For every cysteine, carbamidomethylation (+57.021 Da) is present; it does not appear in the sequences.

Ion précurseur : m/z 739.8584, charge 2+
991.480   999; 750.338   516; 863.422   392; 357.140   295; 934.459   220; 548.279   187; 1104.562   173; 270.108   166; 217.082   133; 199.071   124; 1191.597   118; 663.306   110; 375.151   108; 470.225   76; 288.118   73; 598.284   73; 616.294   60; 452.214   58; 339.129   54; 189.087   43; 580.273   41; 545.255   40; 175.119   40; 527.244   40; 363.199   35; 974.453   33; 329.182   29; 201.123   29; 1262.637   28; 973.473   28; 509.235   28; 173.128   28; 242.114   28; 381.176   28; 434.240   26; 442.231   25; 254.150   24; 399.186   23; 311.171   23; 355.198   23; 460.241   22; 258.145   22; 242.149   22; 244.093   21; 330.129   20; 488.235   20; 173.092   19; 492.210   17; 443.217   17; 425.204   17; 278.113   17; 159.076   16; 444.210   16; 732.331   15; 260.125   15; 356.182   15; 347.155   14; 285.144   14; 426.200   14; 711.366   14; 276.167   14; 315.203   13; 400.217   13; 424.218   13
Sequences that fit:
* DTASLGAISDNASTR, probability 0.99
Modified residues: none | Formula: C58H99N19O26 | Theoretical neutral mass: 1477.7009 Da | Matched intensity: 89% | Cleavages seen: 13 of 14 | Neutral mass: 1477.702 Da | Order not shown by the fragments: D1-T2
Identified fragments: y10 at 991.480, y7 at 750.338, y8 at 863.422, b4-H2O at 357.140, y9 at 934.459, y5 at 548.279, y11 at 1104.562, b3-H2O at 270.108, b2 at 217.082, b2-H2O at 199.071, y12 at 1191.597, y6 at 663.306, b4 at 375.151, b5-H2O at 470.225, b3 at 288.118, b7-H2O at 598.284, b7 at 616.294, a2 at 189.087, b6 at 545.255, y1 at 175.119, b6-H2O at 527.244, y3 at 363.199, y10-NH3 at 974.453, int ASLG at 329.182, int SL at 201.123, y13 at 1262.637, y10-H2O at 973.473, int SL-CO at 173.128, y4 at 434.240, a5 at 460.241, int SLG at 258.145, int LGA at 242.149, b5 at 488.235, int TA at 173.092, int AS at 159.076, y7-H2O at 732.331, a3 at 260.125, a4 at 347.155, b8-H2O at 711.366, y2 at 276.167

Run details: For these spectra the fragmentation method was HCD. Material: synthetic peptides.